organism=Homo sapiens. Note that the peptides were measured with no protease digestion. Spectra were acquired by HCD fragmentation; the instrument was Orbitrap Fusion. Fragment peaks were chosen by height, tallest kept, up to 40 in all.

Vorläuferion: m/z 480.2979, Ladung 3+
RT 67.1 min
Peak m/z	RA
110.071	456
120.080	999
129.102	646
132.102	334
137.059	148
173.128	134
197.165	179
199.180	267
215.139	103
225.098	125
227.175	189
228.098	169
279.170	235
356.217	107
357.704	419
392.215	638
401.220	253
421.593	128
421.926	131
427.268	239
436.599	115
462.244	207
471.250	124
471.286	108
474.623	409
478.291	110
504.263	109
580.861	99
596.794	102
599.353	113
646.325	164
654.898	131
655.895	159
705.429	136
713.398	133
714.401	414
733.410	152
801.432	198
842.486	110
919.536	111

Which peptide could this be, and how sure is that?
{"KLIEIHGKAGLFL": "99%"}

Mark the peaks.
110.071 is Imm-H; 120.080 is Imm-F; 132.102 is y1; 279.170 is y2; 356.217 is internal-LIE; 474.623 is prec-NH3³⁺; 478.291 is y9²⁺; 580.861 is b11²⁺; 599.353 is y11²⁺; 655.895 is y12²⁺; 705.429 is y7; 842.486 is y8

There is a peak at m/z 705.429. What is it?
m/z 705.429 = y7; the last 7 residues (GKAGLFL), charge 1+.